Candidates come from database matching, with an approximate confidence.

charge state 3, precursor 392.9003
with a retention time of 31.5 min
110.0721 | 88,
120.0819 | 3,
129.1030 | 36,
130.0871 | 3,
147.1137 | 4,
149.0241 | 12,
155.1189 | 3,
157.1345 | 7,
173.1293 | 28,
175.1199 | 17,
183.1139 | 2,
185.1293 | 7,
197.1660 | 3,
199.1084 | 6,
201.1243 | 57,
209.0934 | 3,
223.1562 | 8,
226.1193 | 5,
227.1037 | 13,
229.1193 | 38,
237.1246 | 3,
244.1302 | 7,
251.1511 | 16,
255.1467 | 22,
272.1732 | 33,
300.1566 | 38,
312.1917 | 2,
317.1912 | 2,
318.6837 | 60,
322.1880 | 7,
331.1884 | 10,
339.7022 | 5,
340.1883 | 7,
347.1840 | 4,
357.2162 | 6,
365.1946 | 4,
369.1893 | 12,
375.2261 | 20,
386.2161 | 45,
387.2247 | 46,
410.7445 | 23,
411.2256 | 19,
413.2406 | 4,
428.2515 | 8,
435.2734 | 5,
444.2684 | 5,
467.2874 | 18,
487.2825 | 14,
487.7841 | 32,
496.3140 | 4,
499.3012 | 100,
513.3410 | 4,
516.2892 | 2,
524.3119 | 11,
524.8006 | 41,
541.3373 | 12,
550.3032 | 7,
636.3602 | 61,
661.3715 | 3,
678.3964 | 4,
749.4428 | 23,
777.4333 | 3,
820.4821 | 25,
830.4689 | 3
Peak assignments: 110.0721 [Imm-H], 157.1345 [int. IA-CO], 175.1199 [y1], 185.1293 [int. IA], 201.1243 [int. DI-CO], 223.1562 [int. LH-CO], 226.1193 [b2-H2O], 227.1037 [b2-NH3], 229.1193 [int. DI], 244.1302 [b2], 251.1511 [int. LH], 255.1467 [y2-NH3], 272.1732 [y2], 300.1566 [int. DIA], 318.6837 [y5++], 322.1880 [int. ALH], 331.1884 [b6-NH3++], 339.7022 [b6++], 340.1883 [b3-NH3], 357.2162 [b3], 365.1946 [int. HLN], 369.1893 [y3-NH3], 375.2261 [y6++], 386.2161 [y3], 387.2247 [precursor-NH3+++], 410.7445 [y7++], 411.2256 [b4-NH3], 413.2406 [int. DIAL], 428.2515 [b4], 435.2734 [int. IALH], 467.2874 [y8++], 499.3012 [y4], 513.3410 [a5], 516.2892 [y9-NH3++], 524.3119 [b5-NH3], 524.8006 [y9++], 541.3373 [b5], 636.3602 [y5], 661.3715 [b6-NH3], 678.3964 [b6], 749.4428 [y6], 820.4821 [y7]
Matches:
- KDIALHLNPR (prob. 99%)
PTMs: none
Chemical formula: C52H89N17O14
Calculated mass: 1175.6775 Da
Mass error: +1.3 ppm
Intensity explained: 84%
Protein: Galectin-8 (LGALS8, O00214)
Stretches of unproven order: none

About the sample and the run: The sample was sourced from Homo sapiens. Fragmentation used: HCD.